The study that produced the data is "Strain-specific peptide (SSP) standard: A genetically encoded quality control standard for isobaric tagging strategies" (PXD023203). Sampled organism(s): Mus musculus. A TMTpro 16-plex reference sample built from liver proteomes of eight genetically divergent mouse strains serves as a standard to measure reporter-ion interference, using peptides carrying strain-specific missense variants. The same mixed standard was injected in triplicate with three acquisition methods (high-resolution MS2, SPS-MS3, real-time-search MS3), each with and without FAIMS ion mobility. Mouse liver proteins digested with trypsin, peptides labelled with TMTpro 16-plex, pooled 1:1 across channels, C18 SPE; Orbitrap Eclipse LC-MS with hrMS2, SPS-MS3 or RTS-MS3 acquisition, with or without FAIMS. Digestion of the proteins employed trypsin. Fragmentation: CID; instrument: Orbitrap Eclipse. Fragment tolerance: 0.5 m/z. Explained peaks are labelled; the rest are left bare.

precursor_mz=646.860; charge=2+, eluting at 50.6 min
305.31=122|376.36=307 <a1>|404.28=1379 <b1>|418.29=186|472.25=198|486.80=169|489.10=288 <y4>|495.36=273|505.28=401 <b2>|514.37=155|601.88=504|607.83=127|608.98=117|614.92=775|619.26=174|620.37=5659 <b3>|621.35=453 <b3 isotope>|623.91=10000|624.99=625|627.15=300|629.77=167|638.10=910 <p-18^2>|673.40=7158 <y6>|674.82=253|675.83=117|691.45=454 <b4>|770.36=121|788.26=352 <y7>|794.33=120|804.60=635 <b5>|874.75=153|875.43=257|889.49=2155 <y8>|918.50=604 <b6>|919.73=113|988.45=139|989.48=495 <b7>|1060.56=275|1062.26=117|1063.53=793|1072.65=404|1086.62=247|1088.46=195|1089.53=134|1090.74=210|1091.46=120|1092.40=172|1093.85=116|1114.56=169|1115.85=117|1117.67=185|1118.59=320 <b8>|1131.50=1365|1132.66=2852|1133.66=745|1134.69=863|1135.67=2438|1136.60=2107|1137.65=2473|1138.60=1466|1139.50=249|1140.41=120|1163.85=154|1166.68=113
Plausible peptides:
#1 [TMTpro]-VTDALNAT[Formyl]R (85%)
#2 anything else (15%)
Molecular formula: C48[13C]7H94N14[15N]2O19 | Intensity explained: 39% | From protein: 60 kDa heat shock protein, mitochondrial (Hspd1, P63038) | Residues: 421-429 | Residues whose order the peaks leave open: none